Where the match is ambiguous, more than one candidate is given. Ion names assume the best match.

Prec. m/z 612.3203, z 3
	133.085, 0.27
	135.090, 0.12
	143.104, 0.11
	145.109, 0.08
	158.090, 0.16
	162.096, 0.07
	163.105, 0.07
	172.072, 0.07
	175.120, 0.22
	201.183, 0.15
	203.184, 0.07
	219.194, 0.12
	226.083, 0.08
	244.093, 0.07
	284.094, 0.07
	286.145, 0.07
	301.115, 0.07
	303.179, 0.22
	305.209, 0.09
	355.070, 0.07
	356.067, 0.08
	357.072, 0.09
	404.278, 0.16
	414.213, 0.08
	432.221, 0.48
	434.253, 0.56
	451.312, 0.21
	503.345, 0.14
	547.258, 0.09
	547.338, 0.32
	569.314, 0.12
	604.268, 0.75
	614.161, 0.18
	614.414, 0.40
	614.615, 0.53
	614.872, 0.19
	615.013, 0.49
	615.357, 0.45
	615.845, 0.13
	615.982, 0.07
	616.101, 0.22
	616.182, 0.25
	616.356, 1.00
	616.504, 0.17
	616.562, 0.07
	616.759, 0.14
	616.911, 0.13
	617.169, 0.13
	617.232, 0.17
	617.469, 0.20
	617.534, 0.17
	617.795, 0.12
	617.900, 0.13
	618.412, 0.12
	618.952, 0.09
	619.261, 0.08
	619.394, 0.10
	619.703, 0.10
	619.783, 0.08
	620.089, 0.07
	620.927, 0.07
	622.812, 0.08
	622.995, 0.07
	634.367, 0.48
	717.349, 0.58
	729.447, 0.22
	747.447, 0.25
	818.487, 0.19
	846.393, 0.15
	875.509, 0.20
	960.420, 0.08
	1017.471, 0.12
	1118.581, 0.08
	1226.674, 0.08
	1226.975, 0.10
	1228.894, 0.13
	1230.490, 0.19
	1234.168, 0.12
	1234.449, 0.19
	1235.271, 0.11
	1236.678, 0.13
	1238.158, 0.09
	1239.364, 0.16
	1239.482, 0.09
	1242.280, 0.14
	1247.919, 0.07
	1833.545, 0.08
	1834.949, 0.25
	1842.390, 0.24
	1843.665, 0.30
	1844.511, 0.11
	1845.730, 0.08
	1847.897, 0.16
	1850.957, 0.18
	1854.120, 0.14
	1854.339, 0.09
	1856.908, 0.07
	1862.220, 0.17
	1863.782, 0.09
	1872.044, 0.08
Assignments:
- y1, 175.120
- y3, 303.179
- y4, 432.221
- y6, 604.268
- y7, 717.349
- y8, 846.393
- y9, 960.420
- y10, 1017.471
- b1, 434.253
- b2, 547.338
- b3, 634.367
- b4, 747.447
- b5, 818.487
- b6, 875.509
- b8, 1118.581
- y1-NH3, 158.090
- y3-NH3, 286.145
- y4-H2O, 414.213
- b3-H2O, 616.356
- b4-H2O, 729.447
- internal GNE, 301.115
- intact tag, 305.209
Plausible peptides: {"[iTRAQ8plex]-ELSLAGNELGDEGAR": "almost certain"}
Mods: an iTRAQ 8-plex tag on the N-terminus; Calculated mass: 1833.9375 Da; Precursor mass error: +0.8 ppm; Intensity explained: 36%; Backbone bonds with an ion: 12 of 14; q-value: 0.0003; Organism: Homo sapiens; Order taken from the database: G10-D11, G13-A14

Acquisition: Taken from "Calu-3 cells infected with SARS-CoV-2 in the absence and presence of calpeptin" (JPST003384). The sample comes from Homo sapiens. Experimental condition: strain: Calu-3; material: cells. Digested with trypsin. Instrument: TripleTOF 5600.